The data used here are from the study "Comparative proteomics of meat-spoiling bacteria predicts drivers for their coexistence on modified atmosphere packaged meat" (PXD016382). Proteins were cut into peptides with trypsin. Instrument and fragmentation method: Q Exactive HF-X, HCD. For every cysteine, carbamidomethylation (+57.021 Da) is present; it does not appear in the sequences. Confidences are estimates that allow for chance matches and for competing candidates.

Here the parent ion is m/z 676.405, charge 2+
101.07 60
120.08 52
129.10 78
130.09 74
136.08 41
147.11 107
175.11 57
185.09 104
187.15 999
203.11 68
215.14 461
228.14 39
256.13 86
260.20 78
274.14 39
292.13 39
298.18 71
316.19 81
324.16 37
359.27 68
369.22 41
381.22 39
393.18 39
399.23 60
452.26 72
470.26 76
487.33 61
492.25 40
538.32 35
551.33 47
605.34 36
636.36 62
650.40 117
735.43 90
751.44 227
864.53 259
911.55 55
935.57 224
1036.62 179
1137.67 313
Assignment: TLTTALTYQVLK
Confidence in the match: 0.99
Chemical formula: C62H106N14O19
Calculated monoisotopic mass: 1350.7759 Da
Share of listed intensity explained: 88%
Cleavages seen: 10 of 11
Species: Carnobacterium divergens
Neutral mass: 1350.795 Da
Residues whose order the peaks leave open: T1-L2
What each peak is: 187.15 -> a2; 215.14 -> b2; 1137.67 -> y10; 864.53 -> y7; 751.44 -> y6; 935.57 -> y8; 1036.62 -> y9; 650.40 -> y5; 147.11 -> y1; 185.09 -> int(TT-H2O); 256.13 -> int(TTA-H2O); 316.19 -> b3; 260.20 -> y2; 129.10 -> y1-H2O; 470.26 -> b5-H2O; 130.09 -> y1-NH3; 298.18 -> b3-H2O; 203.11 -> int(TT); 359.27 -> y3; 487.33 -> y4; 101.07 -> immonium Q; 399.23 -> b4-H2O; 175.11 -> int(TT-CO); 136.08 -> immonium Y; 492.25 -> int(TYQV); 228.14 -> int(QV); 292.13 -> int(YQ); 274.14 -> int(TTA); 393.18 -> int(TYQ)